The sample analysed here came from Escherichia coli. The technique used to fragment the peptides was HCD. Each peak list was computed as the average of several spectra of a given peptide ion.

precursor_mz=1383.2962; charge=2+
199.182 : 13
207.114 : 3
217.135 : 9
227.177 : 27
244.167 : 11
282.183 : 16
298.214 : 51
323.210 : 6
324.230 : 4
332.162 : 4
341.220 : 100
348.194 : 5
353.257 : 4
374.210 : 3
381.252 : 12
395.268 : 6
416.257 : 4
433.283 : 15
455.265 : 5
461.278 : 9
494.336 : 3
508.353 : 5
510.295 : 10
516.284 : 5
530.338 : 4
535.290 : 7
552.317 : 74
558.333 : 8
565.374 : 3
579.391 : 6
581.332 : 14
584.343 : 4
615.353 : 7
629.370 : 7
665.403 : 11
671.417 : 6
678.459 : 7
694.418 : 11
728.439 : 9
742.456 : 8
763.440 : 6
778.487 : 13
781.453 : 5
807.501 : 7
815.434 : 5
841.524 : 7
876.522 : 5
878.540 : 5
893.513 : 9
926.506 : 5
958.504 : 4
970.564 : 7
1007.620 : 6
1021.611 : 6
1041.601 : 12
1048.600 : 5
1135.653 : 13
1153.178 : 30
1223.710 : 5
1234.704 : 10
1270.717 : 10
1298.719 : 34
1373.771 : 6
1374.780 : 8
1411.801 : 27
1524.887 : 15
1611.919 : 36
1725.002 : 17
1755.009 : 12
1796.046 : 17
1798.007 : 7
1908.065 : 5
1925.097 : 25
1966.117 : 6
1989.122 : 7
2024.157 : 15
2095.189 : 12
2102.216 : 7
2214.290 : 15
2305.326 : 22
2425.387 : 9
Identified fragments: 244.167 y2, 341.220 y3, 455.265 y4, 552.317 y5, 665.403 y6, 778.487 y7, 893.513 y8, 1021.611 y9, 1135.653 y10, 1298.719 y11, 1411.801 y12, 1524.887 y13, 1611.919 y14, 1725.002 y15, 1796.046 y16, 1925.097 y17, 2024.157 y18, 2095.189 y19, 2305.326 y21, 1153.178 y21(2+), 1234.704 y22(2+), 227.177 b2, 298.214 b3, 461.278 b4, 558.333 b5, 671.417 b6, 742.456 b7, 841.524 b8, 970.564 b9, 1041.601 b10, 2214.290 b20, 2425.387 b22, 323.210 y3-18, 535.290 y5-17, 1908.065 y17-17, 1223.710 b12-18, 199.182 a2, 433.283 a4, 530.338 a5, 1374.780 parent-17(2+), 282.183 PIA internal, 324.230 LLP internal, 332.162 AYP internal, 348.194 IAY internal, 374.210 YPI internal, 381.252 PIAV internal, 510.295 PIAVE internal, 581.332 PIAVEA internal
Best match: LIAYPIAVEALSLIYNKDLLPNPPK
ID confidence: 0.99
Also possible: none found
PTMs: none; Calculated monoisotopic mass: 2764.5779 Da; Explained intensity: 80%; From protein: Maltose/maltodextrin-binding periplasmic protein (malE, P0AEX9); Location: 129-153; Order not fixed by the main ion series: P24-K25